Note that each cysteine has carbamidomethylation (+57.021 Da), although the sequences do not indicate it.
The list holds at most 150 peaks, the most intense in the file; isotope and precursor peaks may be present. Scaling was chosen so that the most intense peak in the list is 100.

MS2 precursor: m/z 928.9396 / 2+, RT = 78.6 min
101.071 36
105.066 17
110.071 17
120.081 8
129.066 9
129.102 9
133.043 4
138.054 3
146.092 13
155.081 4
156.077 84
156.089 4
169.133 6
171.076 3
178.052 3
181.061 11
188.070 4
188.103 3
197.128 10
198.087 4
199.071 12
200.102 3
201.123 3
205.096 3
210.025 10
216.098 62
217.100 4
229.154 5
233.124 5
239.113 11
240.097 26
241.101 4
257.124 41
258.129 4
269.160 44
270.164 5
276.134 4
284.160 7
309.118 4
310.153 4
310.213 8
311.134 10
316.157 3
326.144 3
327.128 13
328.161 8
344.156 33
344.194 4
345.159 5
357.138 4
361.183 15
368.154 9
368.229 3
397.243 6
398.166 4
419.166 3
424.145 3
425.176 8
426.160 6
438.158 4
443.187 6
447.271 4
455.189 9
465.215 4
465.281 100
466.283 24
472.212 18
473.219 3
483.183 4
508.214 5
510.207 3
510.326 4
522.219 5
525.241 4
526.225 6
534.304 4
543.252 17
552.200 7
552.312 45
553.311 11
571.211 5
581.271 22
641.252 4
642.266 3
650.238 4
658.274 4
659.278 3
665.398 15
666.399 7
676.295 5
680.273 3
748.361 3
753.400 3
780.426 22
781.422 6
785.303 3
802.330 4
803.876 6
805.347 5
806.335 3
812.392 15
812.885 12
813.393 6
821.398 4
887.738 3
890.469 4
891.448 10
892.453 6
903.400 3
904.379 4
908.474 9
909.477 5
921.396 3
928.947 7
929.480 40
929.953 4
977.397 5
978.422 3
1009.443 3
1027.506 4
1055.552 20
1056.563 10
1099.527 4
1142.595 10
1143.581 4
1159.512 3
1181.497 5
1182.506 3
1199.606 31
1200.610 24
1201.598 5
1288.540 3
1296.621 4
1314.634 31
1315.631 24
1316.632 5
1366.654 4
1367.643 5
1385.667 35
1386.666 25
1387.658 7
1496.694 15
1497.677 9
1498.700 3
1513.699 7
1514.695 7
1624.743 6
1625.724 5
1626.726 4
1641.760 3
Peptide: SQQQADGSFQDLSPVIH
Probability correct: 99%
Mods: none; Theoretical neutral mass: 1855.8701 Da; Mass error: -2.9 ppm; Matched intensity: 69%; Neutral mass: 1855.865 Da; Cleavage: one end was not made by the enzyme; Order not shown by the fragments: S1-Q2
Ion assignments: Q immonium = 101.071; H immonium = 110.071; F immonium = 120.081; y1 = 156.077; internal PV-CO = 169.133; a2 = 188.103; internal PV = 197.128; b2-H2O = 198.087; b2-NH3 = 199.071; internal QA = 200.102; internal LS = 201.123; b2 = 216.098; b2 isotope = 217.100; internal QQ = 257.124; internal QQ isotope = 258.129; y2 = 269.160; y2 isotope = 270.164; internal FQ = 276.134; internal SPV = 284.160; internal PVI = 310.213; a3 = 316.157; b3-H2O = 326.144; b3-NH3 = 327.128; internal QQA = 328.161; b3 = 344.156; b3 isotope = 345.159; y3 = 368.229; internal LSPV = 397.243; internal QQAD = 443.187; y4-H2O = 447.271; b4-NH3 = 455.189; y4 = 465.281; y4 isotope = 466.283; b4 = 472.212; b4 isotope = 473.219; b5-H2O = 525.241; b5-NH3 = 526.225; y5-H2O = 534.304; b5 = 543.252; y5 = 552.312; y5 isotope = 553.311; b6-NH3 = 641.252; b6 = 658.274; b6 isotope = 659.278; y6 = 665.398; y6 isotope = 666.399; y14-H2O++ = 748.361; y7 = 780.426; y7 isotope = 781.422; b8-NH3 = 785.303; b8 = 802.330; y15-H2O++ = 812.392; y15++ = 821.398; y8-H2O = 890.469; y8-NH3 = 891.448; y8-NH3 isotope = 892.453; y8 = 908.474; y8 isotope = 909.477; p++ = 928.947; y9 = 1055.552; y9 isotope = 1056.563; y10 = 1142.595; y11 = 1199.606; y11 isotope = 1200.610; b12-NH3 = 1288.540; y12-H2O = 1296.621; y12 = 1314.634; y12 isotope = 1315.631; y12 2nd isotope = 1316.632; y13-H2O = 1367.643; y13 = 1385.667; y13 isotope = 1386.666; y13 2nd isotope = 1387.658; y14-NH3 = 1496.694; y15-NH3 = 1624.743

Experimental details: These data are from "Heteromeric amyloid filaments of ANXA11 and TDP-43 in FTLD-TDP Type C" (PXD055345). Material from Homo sapiens was analysed. Conditions of this sample: material: prefrontal cortex, sarkosyl-insoluble filament extract; clinical group: FTLD-TDP type C; extract: sarkosyl-insoluble, chymotrypsin digest; fraction: 2. Peptides were generated by digestion with chymotrypsin. Spectra from Q Exactive Plus, fragmentation method HCD.